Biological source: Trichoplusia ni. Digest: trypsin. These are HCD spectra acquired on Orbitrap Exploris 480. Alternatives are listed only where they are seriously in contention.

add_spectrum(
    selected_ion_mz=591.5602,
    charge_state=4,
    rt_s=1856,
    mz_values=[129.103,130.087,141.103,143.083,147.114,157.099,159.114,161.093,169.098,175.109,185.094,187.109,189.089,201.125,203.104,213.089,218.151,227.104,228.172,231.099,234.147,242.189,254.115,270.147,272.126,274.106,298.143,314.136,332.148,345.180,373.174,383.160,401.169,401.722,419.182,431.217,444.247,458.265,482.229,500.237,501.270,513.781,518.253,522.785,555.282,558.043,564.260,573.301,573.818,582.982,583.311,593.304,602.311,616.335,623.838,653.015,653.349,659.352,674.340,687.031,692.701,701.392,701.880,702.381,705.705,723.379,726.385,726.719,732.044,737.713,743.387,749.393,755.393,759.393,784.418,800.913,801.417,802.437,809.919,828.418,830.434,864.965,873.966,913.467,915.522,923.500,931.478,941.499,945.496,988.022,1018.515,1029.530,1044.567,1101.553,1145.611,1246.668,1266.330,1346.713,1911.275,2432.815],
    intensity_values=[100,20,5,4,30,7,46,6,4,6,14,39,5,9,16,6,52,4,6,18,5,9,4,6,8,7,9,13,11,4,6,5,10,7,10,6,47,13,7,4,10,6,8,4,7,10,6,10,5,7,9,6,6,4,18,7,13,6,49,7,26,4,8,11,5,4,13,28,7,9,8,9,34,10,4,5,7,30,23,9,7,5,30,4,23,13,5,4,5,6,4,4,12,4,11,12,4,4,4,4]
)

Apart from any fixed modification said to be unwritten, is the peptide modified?
Modifications to report: none.

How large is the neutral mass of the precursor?
Using (m/z − 1.00728) × 4, the mass is 2362.212 Da.

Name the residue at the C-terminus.
The residue is lysine (K).

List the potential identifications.
VSTTEVKTDGVTTELKTEPEAK (prob. 99%)

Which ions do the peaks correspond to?
y(1)-H2O = 129.103 | y(1)-NH3 = 130.087 | y(1) = 147.114 | internal GV = 157.099 | a(2) = 159.114 | internal ST-CO = 161.093 | b(2)-H2O = 169.098 | internal TT-CO = 175.109 | internal TT-H2O = 185.094 | b(2) = 187.109 | internal ST = 189.089 | y(2)-NH3 = 201.125 | internal TT = 203.104 | internal TE-H2O = 213.089 | y(2) = 218.151 | internal EP = 227.104 | internal VK = 228.172 | internal TE = 231.099 | internal LK = 242.189 | b(3)-H2O = 270.147 | internal DGV = 272.126 | internal TDG = 274.106 | internal PEA = 298.143 | internal TTE-H2O = 314.136 | internal TTE = 332.148 | internal KTD = 345.180 | internal TDGV = 373.174 | y(7)(2+) = 401.722 | internal STTE = 419.182 | internal TTEV = 431.217 | y(4) = 444.247 | y(8)(2+) = 458.265 | b(5)-H2O = 500.237 | y(9)-H2O(2+) = 513.781 | b(5) = 518.253 | y(9)(2+) = 522.785 | y(5)-H2O = 555.282 | y(16)(3+) = 582.982 | y(16)(3+) 13C = 583.311 | y(11)(2+) = 623.838 | y(6) = 674.340 | y(19)(3+) = 692.701 | y(13)(2+) = 701.880 | y(13)(2+) 13C = 702.381 | y(20)(3+) = 726.385 | y(20)(3+) 13C = 726.719 | y(21)(3+) = 755.393 | y(14)(2+) = 759.393 | y(7)-H2O = 784.418 | y(15)-H2O(2+) = 800.913 | y(15)-H2O(2+) 13C = 801.417 | y(7) = 802.437 | y(15)(2+) = 809.919 | y(16)-H2O(2+) = 864.965 | y(16)(2+) = 873.966 | y(8) = 915.522 | y(17)(2+) = 923.500 | y(18)(2+) = 988.022 | b(10) = 1018.515 | y(9) = 1044.567 | y(10) = 1145.611 | y(11) = 1246.668

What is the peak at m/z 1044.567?
m/z 1044.567 is y(9): the last 9 residues (ELKTEPEAK), charge 1+.

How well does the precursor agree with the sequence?
Theoretical m/z 591.5602; mass error +0.1 ppm.

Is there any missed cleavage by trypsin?
The number of missed sites is 2: after K7 and K16.